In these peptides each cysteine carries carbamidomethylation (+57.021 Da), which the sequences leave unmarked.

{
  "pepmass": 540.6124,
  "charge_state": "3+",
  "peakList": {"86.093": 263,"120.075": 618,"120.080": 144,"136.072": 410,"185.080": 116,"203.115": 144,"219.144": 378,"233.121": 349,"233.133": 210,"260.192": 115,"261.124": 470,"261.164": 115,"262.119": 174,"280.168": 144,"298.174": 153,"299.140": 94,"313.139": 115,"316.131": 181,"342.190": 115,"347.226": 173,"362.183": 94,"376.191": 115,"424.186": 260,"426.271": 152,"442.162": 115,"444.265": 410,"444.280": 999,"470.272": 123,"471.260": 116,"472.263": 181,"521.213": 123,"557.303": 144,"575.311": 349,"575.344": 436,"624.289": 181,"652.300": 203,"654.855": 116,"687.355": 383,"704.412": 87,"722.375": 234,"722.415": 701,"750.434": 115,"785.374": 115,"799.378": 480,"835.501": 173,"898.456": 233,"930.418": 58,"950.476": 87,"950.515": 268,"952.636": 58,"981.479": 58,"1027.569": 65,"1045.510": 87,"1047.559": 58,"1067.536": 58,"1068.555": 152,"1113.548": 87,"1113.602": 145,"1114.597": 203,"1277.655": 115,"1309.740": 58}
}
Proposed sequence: FVPYYDLFMPSLK (95%); FVPYYDIFMPSLK (5%)
Mass alone cannot separate the I and L versions.
PTMs: none | Chemical formula: C81H114N14O19S | Monoisotopic mass: 1618.8105 Da | Precursor error: +3.0 ppm | Share of listed intensity explained: 36% | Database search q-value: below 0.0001 | Neutral mass: 1618.815 Da
Marked peaks, taking the likeliest candidate: imm. L/I at 86.093, imm. F at 120.080, a2 at 219.144, y2 at 260.192, int. PSL at 298.174, int. MPS at 316.131, y3 at 347.226, int. PYY at 424.186, y4-H2O at 426.271, y4 at 444.280, y5-H2O at 557.303, y5 at 575.311, b5-H2O at 652.300, y11 2+ at 687.355, y6 at 722.375, y8 at 950.515, b8 at 1045.510, y9 at 1113.548

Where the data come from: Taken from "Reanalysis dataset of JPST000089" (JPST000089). Source organism: Homo sapiens. Sample conditions: strain: TIG-120; material: dermal fibroblast cells. Digestion enzyme: trypsin. Spectra from TripleTOF 5600.